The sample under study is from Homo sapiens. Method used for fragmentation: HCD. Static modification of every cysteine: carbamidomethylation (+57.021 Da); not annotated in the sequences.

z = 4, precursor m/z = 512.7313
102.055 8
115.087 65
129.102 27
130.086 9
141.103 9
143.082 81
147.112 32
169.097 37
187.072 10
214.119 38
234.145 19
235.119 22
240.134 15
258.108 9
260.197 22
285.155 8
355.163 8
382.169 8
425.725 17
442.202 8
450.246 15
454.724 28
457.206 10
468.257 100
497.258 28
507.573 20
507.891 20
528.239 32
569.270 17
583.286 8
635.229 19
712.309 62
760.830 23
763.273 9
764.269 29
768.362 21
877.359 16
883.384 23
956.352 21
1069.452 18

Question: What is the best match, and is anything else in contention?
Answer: AAAAADGPPAADGEDGQDPHSK, probability 99%

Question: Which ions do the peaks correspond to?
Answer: {"y(1)": 147.11, "y(2)": 234.15, "y(4)": 468.26, "y(5)": 583.29, "y(7)": 768.36, "y(8)": 883.38, "y(8)^2": 442.20, "y(10)": 1069.45, "y(14)^2": 712.31, "y(15)^2": 760.83, "b(2)": 143.08, "b(3)": 214.12, "b(4)": 285.16, "b(7)": 528.24, "y(1)-H2O": 129.10, "y(1)-NH3": 130.09, "y(4)-H2O": 450.25, "a(2)": 115.09, "int(PA-CO)": 141.10, "int(PA)": 169.10, "int(AD)": 187.07, "int(PH)": 235.12, "int(PAA)": 240.13, "int(AAD)": 258.11, "int(PAAD)": 355.16, "Imm-E": 102.06}

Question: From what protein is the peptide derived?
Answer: Thioredoxin domain-containing protein 5 (TXNDC5, Q8NBS9), residues 42 to 63.

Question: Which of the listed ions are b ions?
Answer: b2, b3, b4 and b7.

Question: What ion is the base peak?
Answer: The peak at m/z 468.257 belongs to y(4), i.e. the last 4 residues (PHSK), charge 1+.

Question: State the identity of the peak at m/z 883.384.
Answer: The annotation at m/z 883.384 is y(8), which stands for the last 8 residues (DGQDPHSK), charge 1+.